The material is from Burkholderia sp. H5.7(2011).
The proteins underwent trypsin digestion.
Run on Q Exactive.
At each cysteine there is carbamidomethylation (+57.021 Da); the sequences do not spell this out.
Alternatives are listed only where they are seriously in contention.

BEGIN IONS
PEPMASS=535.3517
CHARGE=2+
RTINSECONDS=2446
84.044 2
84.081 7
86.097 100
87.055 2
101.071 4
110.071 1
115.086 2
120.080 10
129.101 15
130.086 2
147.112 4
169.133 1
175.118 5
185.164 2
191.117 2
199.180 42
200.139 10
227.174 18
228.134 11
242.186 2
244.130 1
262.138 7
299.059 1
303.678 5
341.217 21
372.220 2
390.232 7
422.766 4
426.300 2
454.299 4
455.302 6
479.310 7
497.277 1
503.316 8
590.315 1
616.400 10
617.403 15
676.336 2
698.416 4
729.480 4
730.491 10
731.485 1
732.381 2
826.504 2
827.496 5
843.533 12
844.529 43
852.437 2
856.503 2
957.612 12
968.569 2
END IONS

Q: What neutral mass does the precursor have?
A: Result 1068.689 Da; calc: (m/z − 1.00728) × 2.

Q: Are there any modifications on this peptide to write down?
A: No, none.

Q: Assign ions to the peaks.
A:
mz,ion
86.097,L/I immonium
199.180,a(2)
341.217,b(3)
227.174,b(2)
129.101,y(1)-H2O
843.533,y(7)
228.134,internal LN
616.400,y(5)
200.139,internal LN-CO
503.316,y(4)
262.138,y(2)
390.232,y(3)
84.081,K-NH3 immonium
454.299,b(4)
729.480,y(6)
147.112,y(1)
87.055,N immonium
372.220,y(3)-H2O
826.504,y(7)-NH3
130.086,y(1)-NH3
242.186,internal LK
244.130,y(2)-H2O

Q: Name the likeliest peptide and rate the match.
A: ILNILLKDK
Confidence in the match: almost certain

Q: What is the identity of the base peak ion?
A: The peak at m/z 86.097 comes from L/I immonium, that is, the immonium ion of leucine or isoleucine.

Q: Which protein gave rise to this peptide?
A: Pyruvate dehydrogenase E1 component (aceE_3, A0AAE8NJW9, Burkholderia cepacia), residues 509 to 517; it is shared, with other genes numbering 3.